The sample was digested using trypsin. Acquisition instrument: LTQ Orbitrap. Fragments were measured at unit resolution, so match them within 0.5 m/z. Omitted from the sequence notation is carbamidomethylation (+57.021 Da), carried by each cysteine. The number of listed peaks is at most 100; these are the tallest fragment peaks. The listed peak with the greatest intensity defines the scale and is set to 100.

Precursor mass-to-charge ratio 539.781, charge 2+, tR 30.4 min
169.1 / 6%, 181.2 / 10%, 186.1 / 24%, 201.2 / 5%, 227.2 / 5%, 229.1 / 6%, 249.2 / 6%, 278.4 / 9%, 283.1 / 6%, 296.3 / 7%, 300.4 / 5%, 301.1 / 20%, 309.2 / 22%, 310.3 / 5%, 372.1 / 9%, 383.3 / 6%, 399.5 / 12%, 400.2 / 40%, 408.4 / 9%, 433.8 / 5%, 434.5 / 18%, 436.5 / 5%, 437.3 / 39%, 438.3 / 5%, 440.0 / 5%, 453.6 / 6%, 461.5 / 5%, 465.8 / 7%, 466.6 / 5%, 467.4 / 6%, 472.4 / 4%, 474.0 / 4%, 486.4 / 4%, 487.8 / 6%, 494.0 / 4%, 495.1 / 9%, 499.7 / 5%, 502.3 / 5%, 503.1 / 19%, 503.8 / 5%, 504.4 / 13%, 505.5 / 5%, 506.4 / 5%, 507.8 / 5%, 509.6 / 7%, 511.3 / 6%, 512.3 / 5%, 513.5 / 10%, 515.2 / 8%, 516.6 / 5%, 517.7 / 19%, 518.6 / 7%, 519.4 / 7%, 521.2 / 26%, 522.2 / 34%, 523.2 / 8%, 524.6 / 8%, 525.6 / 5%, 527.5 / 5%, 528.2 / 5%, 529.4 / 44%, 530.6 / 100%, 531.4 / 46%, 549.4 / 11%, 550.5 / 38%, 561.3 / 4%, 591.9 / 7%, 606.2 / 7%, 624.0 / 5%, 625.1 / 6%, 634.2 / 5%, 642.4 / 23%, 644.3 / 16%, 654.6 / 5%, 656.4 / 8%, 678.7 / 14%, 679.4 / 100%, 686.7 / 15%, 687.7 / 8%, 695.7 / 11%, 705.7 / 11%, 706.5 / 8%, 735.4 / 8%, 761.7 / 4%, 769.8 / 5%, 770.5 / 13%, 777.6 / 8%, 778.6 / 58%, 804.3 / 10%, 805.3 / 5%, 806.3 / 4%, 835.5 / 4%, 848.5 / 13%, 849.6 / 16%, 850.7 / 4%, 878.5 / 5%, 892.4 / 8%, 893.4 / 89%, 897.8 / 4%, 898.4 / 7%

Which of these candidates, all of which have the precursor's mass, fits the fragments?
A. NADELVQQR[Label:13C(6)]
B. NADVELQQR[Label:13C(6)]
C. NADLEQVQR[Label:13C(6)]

B (NADVELQQR[Label:13C(6)]). Match counts for b and y ions: 10 for A, 14 for B and 9 for C.

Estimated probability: 0.99
Peak assignments:
169.1	b2-NH3
181.2	y1
186.1	b2
283.1	b3-H2O
301.1	b3
309.2	y2
383.3	b4-NH3
400.2	b4
437.3	y3
438.3	y3 M+1
511.3	b5-H2O
529.4	b5
530.6	prec-H2O++
550.5	y4
642.4	b6
679.4	y5
770.5	b7
778.6	y6
893.4	y7
898.4	b8